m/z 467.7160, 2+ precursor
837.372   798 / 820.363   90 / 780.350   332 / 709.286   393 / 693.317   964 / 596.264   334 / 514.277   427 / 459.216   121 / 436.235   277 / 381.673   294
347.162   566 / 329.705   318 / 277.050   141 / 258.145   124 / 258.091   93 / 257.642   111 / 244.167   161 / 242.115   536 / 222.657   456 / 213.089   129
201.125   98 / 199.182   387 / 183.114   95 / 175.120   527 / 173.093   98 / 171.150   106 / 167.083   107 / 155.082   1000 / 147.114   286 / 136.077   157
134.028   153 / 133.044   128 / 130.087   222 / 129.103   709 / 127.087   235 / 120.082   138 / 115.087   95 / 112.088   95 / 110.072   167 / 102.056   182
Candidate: PGSPC[Carbamidomethyl]FNR
ID confidence: 99%
Other candidates: n/a
PTMs: carbamidomethylation on C5
Molecular formula: C39H59N13O12S
Precursor error: +5.1 ppm
Bonds covered: 6 of 7
Protein match: E3 ubiquitin-protein ligase RNF14 (RNF14, Q9UBS8)
Protein positions: 449-456
Organism: Homo sapiens
Observed mass: 933.417 Da
Peak assignments: 175.120 = y1, 436.235 = y3, 596.264 = y4, 693.317 = y5, 347.162 = y5^2, 780.350 = y6, 837.372 = y7, 155.082 = b2, 242.115 = b3, 381.673 = y6-H2O^2, 127.087 = a2, 258.091 = int PC[Carbamidomethyl], 112.088 = Imm-R-NH3, 120.082 = Imm-F, 133.044 = Imm-C(cam)

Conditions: The sample was sourced from Homo sapiens. Experimental condition: method: Q Exactive, LC-MS/MS. Fragmented using HCD.